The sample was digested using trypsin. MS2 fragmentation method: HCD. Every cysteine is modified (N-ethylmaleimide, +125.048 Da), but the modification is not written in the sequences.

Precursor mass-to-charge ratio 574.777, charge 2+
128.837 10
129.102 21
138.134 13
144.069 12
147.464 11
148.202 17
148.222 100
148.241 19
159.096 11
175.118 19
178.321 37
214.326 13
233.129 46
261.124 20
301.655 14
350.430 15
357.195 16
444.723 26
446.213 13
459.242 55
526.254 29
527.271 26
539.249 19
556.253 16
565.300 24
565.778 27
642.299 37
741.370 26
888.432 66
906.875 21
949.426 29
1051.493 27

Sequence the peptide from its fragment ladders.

A precursor at m/z 574.777 with charge 2+ means a neutral mass of 1147.539 Da.

y fragments, read from the C-terminus, starting with one water and one proton (19.018):
y1 175.118: +156.100 = R
y 527.271: +352.153 = a gap, left open
y 642.299: +115.028 = D
y 741.370: +99.071 = V
y 888.432: +147.062 = F
y 1051.493: +163.061 = Y
From the last y ion to the intact peptide (MH+): 97.05 = P

These steps get as far as PYFVD(352.153 Da)R, leaving the gaps open.

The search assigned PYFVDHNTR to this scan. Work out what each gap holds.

HNT weighs 352.150, for the gap of 352.153.
Its calculated mass is 1147.541 Da, and the precursor gives 1147.539.

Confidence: confident
Explained peaks: 175.118 (y1), 527.271 (y4), 642.299 (y5), 741.370 (y6), 888.432 (y7), 444.723 (y7^2), 1051.493 (y8), 526.254 (y8^2), 261.124 (b2), 233.129 (a2), 565.778 (prec-H2O^2)